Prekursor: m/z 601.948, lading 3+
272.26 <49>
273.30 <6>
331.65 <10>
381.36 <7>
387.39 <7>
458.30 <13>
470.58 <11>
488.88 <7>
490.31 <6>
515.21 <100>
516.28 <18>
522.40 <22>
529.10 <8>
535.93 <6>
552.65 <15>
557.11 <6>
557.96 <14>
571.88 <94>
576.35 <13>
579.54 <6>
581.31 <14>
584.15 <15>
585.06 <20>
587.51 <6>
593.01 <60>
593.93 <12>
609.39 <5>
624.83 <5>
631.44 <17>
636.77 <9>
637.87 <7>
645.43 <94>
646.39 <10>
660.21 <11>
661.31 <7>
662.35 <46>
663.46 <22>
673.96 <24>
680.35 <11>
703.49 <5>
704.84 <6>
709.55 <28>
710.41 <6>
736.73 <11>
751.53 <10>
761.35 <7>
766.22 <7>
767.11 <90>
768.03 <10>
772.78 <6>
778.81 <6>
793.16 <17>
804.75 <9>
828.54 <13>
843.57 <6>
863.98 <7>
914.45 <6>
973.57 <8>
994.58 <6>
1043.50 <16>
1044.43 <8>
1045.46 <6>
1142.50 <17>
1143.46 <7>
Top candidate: VDYGHAEAAEVFGADPR
Estimated confidence: 99%
Modifications: none
Formula: C79H114N22O27
Calculated mass: 1802.8224 Da
Matched intensity: 62%
Bonds covered: 8 of 16
Neutral mass: 1802.822 Da
Peak labels: 272.26 y2; 458.30 y4; 515.21 y5; 662.35 y6; 331.65 y6++; 761.35 y7; 381.36 y7++; 581.31 y11++; 914.45 b9; 1043.50 b10; 522.40 b10++; 1142.50 b11; 571.88 b11++; 645.43 b12++; 673.96 b13++; 709.55 b14++; 767.11 b15++; 704.84 y14-H2O++; 516.28 y5 isotope; 663.46 y6 isotope; 1044.43 b10 isotope; 1143.46 b11 isotope

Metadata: The study's record names Bathymodiolus thermophilus and Bathymodiolus azoricus. Conditions of this sample: material: gill tissue. Protease used: trypsin. Fragment tolerance: 0.5 m/z.